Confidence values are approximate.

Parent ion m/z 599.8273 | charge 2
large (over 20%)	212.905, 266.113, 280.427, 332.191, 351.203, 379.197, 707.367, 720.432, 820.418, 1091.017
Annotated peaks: y3 = 332.19, y6 = 707.37, b3 = 266.11, b4 = 379.20, a4 = 351.20
Top candidate: [Gln->pyro-Glu]-QGPLLDLFGQK
P(correct): 90%
Alternative assignments: -
Mods: cyclisation to pyroglutamate on the N-terminus
Share of listed intensity explained: 60%
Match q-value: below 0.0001
From protein: Unconventional myosin-XVB (MYO15B, Q96JP2)
Precursor neutral mass: 1197.640 Da
Order not fixed by the main ion series: Q1-P3, D6-F8, G9-K11

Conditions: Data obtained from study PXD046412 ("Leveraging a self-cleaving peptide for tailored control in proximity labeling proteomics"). The material is from Homo sapiens. Recorded for this sample: material: cells; extract: streptavidin pull-down of biotinylated proteins. Cleaved with trypsin. These spectra were measured on Q Exactive HF. Fragment m/z values are singly charged equivalents where a charge could be assigned, and as recorded otherwise.